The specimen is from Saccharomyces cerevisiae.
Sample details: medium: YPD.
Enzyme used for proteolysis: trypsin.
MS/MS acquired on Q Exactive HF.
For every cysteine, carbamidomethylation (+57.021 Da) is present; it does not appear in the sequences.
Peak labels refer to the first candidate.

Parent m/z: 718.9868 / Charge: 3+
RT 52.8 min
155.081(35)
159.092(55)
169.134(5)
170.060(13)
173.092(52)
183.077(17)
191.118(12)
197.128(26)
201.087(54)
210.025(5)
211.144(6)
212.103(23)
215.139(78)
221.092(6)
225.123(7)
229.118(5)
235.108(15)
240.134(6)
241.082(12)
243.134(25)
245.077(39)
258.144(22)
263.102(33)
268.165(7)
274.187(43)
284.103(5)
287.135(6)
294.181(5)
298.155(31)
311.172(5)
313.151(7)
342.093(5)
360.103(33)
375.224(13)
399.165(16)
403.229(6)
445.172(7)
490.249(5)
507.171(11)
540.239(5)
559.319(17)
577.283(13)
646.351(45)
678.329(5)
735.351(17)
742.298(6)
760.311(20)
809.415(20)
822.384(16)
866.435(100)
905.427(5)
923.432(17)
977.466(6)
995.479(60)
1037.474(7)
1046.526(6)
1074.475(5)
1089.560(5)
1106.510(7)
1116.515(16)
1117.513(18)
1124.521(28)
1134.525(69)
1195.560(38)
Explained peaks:
y11 1134.53
imm. W 159.09
b2 201.09
a2 173.09
int. DED 360.10
y2-H2O 258.14
y11-H2O 13C 1117.51
b2-H2O 183.08
y9 923.43
y7 735.35
y11-H2O 1116.52
y8 822.38
y5 577.28
y3 375.22
int. FDED 507.17
y10 1037.47
int. PNT 313.15
b4-H2O 445.17
y6 678.33
y9-H2O 905.43
int. DED-H2O 342.09
y4 490.25
Best hit: EAFDEDWKPNTSGTSDVEK (secure)
Modified residues: none
Formula: C92H135N23O37
Calculated monoisotopic mass: 2153.9389 Da
Precursor mass error: -0.2 ppm
Matched intensity: 36%
Bond coverage: 10 of 18
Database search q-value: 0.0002
Cleavage: one end was not made by the enzyme
Order not fixed by the main ion series: E1-A2, F3-K8, V17-K19